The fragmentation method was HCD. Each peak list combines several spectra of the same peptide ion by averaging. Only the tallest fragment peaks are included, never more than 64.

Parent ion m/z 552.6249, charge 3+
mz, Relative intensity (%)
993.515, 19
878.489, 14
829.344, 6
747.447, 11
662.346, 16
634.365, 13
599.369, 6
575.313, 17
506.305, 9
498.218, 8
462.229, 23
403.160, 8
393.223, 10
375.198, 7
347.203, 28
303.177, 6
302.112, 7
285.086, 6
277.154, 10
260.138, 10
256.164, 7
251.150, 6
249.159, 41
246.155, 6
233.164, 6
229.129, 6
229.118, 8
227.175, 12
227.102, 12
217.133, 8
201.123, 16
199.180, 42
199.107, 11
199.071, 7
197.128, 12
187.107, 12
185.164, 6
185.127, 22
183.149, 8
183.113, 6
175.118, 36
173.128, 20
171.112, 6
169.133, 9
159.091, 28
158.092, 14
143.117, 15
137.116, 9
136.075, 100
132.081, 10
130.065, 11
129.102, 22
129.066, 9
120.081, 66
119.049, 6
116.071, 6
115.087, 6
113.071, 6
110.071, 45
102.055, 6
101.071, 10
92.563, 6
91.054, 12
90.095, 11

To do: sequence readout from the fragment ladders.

Precursor m/z 552.6249 at 3+ works out to 1654.853 Da neutral mass.

y series, C-terminal end first, starting from the mass of water plus a proton (19.018):
y1 185.127: +166.109 = R(+10.01)
y2 256.164: +71.037 = A
y3 393.223: +137.059 = H
y4 506.305: +113.082 = L/I
y5 634.365: +128.060 = Q
y6 747.447: +113.082 = L/I
y7 878.489: +131.042 = M
y8 993.515: +115.026 = D
End of the y ladder to MH+: 662.35 = a stretch that the mass alone does not identify

Reading, N- to C-terminus: [662.35]DMLQLHAR[Label:13C(6)15N(4)] (unresolved stretches are given as masses). Each L may be isoleucine.

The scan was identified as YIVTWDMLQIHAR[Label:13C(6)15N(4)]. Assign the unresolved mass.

YIVTW weighs 662.343, for the gap of 662.35.
Total: 1654.853 Da calculated, 1654.853 Da from the precursor.

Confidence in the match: 0.99
Matched peaks:
| m/z | ion |
|---|---|
| 185.127 | y_1 |
| 256.164 | y_2 |
| 393.223 | y_3 |
| 506.305 | y_4 |
| 634.365 | y_5 |
| 747.447 | y_6 |
| 878.489 | y_7 |
| 993.515 | y_8 |
| 277.154 | b_2 |
| 249.159 | a_2 |
| 403.160 | internal TWD |
| 101.071 | Imm-Q |
| 110.071 | Imm-H |
| 136.075 | Imm-Y |
| 159.091 | Imm-W |